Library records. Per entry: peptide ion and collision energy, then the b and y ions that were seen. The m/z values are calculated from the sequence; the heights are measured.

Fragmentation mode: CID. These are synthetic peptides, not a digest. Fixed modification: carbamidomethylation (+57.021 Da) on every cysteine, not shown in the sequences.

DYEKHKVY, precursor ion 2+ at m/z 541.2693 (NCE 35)
450.732 (1000) = b7²⁺, 483.756 (210) = y7²⁺, 401.198 (130) = b6²⁺, 801.389 (80) = b6, 674.398 (60) = y5,
279.098 (50) = b2, 281.150 (50) = y2, 182.081 (40) = y1, 408.140 (40) = b3, 409.245 (40) = y3,
803.441 (40) = y6, 268.621 (30) = b4²⁺, 402.224 (30) = y6²⁺, 900.457 (30) = b7, 546.303 (10) = y4

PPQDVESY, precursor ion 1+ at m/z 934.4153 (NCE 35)
438.198 (1000) = b4, 753.341 (690) = b7, 666.309 (660) = b6, 537.267 (490) = b5, 837.362 (350) = y7,
323.171 (130) = b3, 497.224 (70) = y4, 740.310 (30) = y6

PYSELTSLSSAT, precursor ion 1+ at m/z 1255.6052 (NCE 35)
1136.547 (1000) = b11, 891.446 (521) = b8, 779.415 (302) = y8, 691.330 (281) = b6, 978.478 (281) = b9,
1065.510 (271) = b10, 590.282 (219) = b5, 995.489 (167) = y10, 778.362 (146) = b7, 908.457 (115) = y9,
666.330 (83) = y7, 477.198 (73) = b4, 1158.552 (42) = y11, 565.283 (21) = y6

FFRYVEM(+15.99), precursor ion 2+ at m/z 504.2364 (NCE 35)
713.329 (1000) = y5, 842.420 (650) = b6, 295.096 (240) = y2, 166.053 (210) = y1, 451.245 (140) = b3,
557.228 (80) = y4, 614.309 (60) = b4, 860.397 (60) = y6, 394.164 (40) = y3, 421.713 (40) = b6²⁺,
430.702 (30) = y6²⁺

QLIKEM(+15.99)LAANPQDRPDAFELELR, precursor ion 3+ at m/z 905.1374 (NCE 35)
877.478 (1000) = y7, 623.333 (398) = y10²⁺, 1116.042 (296) = y19²⁺, 921.461 (245) = y16²⁺, 1051.520 (235) = y18²⁺,
885.942 (224) = y15²⁺, 793.402 (214) = y13²⁺, 850.424 (153) = y14²⁺, 1180.089 (153) = y20²⁺, 978.003 (133) = y17²⁺,
288.203 (102) = y2, 1213.605 (82) = b21²⁺, 1236.631 (71) = y21²⁺, 530.330 (61) = y4, 1149.083 (61) = b20²⁺,
1089.557 (51) = y9, 872.491 (41) = b7, 680.846 (31) = y11²⁺, 861.454 (31) = b15²⁺, 1092.541 (31) = b19²⁺,
1245.659 (31) = y10, 355.234 (20) = b3, 812.927 (20) = b14²⁺, 1014.565 (20) = b9, 1128.608 (20) = b10,
1468.746 (20) = b13, 612.372 (10) = b5, 677.363 (10) = b12²⁺, 918.967 (10) = b16²⁺, 954.486 (10) = b17²⁺,
992.505 (10) = y8, 1225.661 (10) = b11, 1270.147 (10) = b22²⁺

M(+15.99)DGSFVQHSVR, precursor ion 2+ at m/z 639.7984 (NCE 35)
508.767 (1000) = y9²⁺, 626.337 (461) = y5, 498.278 (385) = y4, 725.405 (289) = y6, 872.474 (231) = y7,
361.219 (192) = y3, 1016.527 (115) = y9, 918.377 (96) = b8, 263.070 (77) = b2, 554.192 (77) = b5,
959.506 (77) = y8, 274.187 (58) = y2, 407.123 (58) = b4, 566.281 (58) = y10²⁺, 781.319 (58) = b7,
480.257 (38) = y8²⁺, 653.260 (38) = b6, 1005.409 (38) = b9, 1104.478 (38) = b10, 1131.554 (38) = y10,
320.091 (19) = b3, 363.206 (19) = y6²⁺, 436.741 (19) = y7²⁺, 459.692 (19) = b8²⁺

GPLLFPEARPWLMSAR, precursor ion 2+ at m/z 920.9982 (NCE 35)
860.445 (1000) = y7, 544.295 (596) = y9²⁺, 1087.583 (481) = y9, 981.552 (404) = b9, 657.343 (365) = y11²⁺,
787.419 (327) = y13²⁺, 730.877 (308) = y12²⁺, 1666.877 (308) = b15, 1313.678 (269) = y11, 528.318 (173) = b5,
843.961 (173) = y14²⁺, 754.413 (135) = b7, 833.942 (96) = b15²⁺, 892.487 (96) = y15²⁺, 1508.808 (96) = b13,
381.250 (77) = b4, 464.229 (77) = y4, 577.313 (77) = y5, 1377.768 (77) = b12, 1264.684 (58) = b11,
1460.747 (58) = y12, 268.166 (38) = b3, 333.188 (38) = y3, 763.392 (38) = y6, 825.451 (38) = b8,
1016.546 (38) = y8, 1595.840 (38) = b14, 1216.625 (19) = y10

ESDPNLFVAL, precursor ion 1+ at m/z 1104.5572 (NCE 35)
902.425 (1000) = b8, 973.463 (790) = b9, 803.357 (380) = b7, 773.456 (140) = y7, 656.289 (70) = b6,
888.483 (40) = y8, 543.205 (30) = b5

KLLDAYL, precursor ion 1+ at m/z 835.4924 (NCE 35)
704.398 (1000) = b6, 541.334 (400) = b5, 470.297 (330) = b4, 355.270 (150) = b3, 594.313 (70) = y5,
707.397 (40) = y6, 295.165 (20) = y2, 481.229 (20) = y4, 366.202 (10) = y3

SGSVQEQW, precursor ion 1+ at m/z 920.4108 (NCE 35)
716.321 (1000) = b7, 588.262 (420) = b6, 590.257 (230) = y4, 459.220 (160) = b5, 462.198 (70) = y3,
689.325 (60) = y5, 776.357 (50) = y6, 333.156 (40) = y2, 331.161 (20) = b4

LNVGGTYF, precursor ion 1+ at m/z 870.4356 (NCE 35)
705.357 (1000) = b7, 643.309 (913) = y6, 542.293 (522) = b6, 544.240 (261) = y5, 441.246 (109) = b5,
329.150 (87) = y2, 487.219 (65) = y4, 757.352 (65) = y7, 384.224 (43) = b4, 327.203 (22) = b3,
430.197 (22) = y3